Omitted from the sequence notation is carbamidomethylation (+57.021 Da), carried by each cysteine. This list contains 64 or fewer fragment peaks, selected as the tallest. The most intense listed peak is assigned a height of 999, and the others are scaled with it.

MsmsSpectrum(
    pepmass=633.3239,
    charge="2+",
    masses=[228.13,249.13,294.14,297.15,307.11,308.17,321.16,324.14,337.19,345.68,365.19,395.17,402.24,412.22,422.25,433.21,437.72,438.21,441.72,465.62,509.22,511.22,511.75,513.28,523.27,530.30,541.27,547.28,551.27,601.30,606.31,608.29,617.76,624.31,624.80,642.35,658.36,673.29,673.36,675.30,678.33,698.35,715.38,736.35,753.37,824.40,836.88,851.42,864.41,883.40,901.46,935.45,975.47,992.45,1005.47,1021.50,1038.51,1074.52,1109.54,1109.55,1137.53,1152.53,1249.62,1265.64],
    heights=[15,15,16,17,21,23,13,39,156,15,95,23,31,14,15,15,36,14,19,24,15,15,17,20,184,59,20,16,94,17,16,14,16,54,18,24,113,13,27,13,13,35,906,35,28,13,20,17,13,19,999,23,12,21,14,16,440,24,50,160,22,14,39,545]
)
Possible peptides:
  GVAHWGQQQVR: 99%
Mods: none | Elemental formula: C55H84N20O15 | Calculated monoisotopic mass: 1264.6425 Da | Error: -7.3 ppm | Backbone bonds with an ion: 8 of 10 | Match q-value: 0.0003 | Protein: Dynein axonemal heavy chain 8 (Dnah8, Q91XQ0) | Location: 1162-1172 | Order taken from the database: G1-V2, V10-R11
Identified fragments: y3 +QVR = 402.24, y4 +Q = 530.30, y5 +Q = 658.36, y6 +G = 715.38, y7 +W = 901.46, y8 +H = 1038.51, y9 +A = 1109.55, b3 +GVA = 228.13, b4 +H = 365.19, b5 +W = 551.27, b6 +G = 608.29, b7 +Q = 736.35, b8 +Q = 864.41, b9 +Q = 992.45, y4-NH3 = 513.28, y6-NH3 = 698.35, y8-NH3 = 1021.50, a4 = 337.19, a5 = 523.27, p-H2O(2+) = 624.31, p-NH3(2+) = 624.80, p = 1265.64, internal VAH = 308.17, internal HW = 324.14, internal HWGQ = 509.22

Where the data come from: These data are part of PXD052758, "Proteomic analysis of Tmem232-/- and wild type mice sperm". The analysed material came from Mus musculus. The sample: material: sperm from caudal epididymis; time: 8 weeks old; multiplexed genotypes: Tmem232 knockout and wild type. The enzyme used for digestion was trypsin. The instrument used was timsTOF Pro. Charge deconvolution was applied to those fragments whose charge was readable.